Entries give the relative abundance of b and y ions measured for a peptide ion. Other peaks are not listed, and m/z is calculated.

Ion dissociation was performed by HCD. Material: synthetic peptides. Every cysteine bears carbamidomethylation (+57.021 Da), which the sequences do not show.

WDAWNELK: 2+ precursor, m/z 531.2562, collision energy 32
* 147.113 [53] y1+
* 260.197 [65] y2+
* 302.114 [50] b2+
* 345.184 [1] y5++
* 373.151 [22] b3+
* 389.239 [21] y3+
* 503.282 [73] y4+
* 559.230 [1] b4+
* 689.362 [45] y5+
* 760.399 [95] y6+
* 802.315 [2] b6+
* 875.426 [100] y7+

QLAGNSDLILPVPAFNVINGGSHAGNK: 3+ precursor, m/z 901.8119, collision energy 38
* 147.113 [39] y1+
* 195.111 [10] y4++
* 242.150 [41] b2+
* 261.156 [14] y2+
* 313.187 [21] b3+
* 318.177 [24] y3+
* 389.214 [35] y4+
* 484.251 [20] b5+
* 526.273 [42] y5+
* 613.305 [22] y6+
* 670.327 [40] y7+
* 686.310 [26] b7+
* 727.348 [63] y8+
* 741.876 [34] y15++
* 799.394 [40] b8+
* 841.391 [93] y9+
* 912.479 [35] b9+
* 954.475 [100] y10+
* 1025.563 [19] b10+
* 1053.544 [18] y11+
* 1167.587 [28] y12+
* 1314.655 [14] y13+
* 1482.745 [54] y15+

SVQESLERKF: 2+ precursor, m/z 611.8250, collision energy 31
* 166.086 [5] y1+
* 187.108 [58] b2+
* 294.181 [9] y2+
* 315.166 [34] b3+
* 346.708 [1] y5++
* 390.224 [5] y6++
* 444.209 [10] b4+
* 450.282 [29] y3+
* 454.745 [4] y7++
* 518.775 [69] y8++
* 529.285 [3] b9++
* 531.241 [2] b5+
* 568.309 [12] y9++
* 579.325 [28] y4+
* 644.325 [1] b6+
* 692.409 [28] y5+
* 773.368 [1] b7+
* 779.441 [96] y6+
* 908.484 [100] y7+
* 929.469 [6] b8+
* 1036.542 [89] y8+
* 1057.564 [3] b9+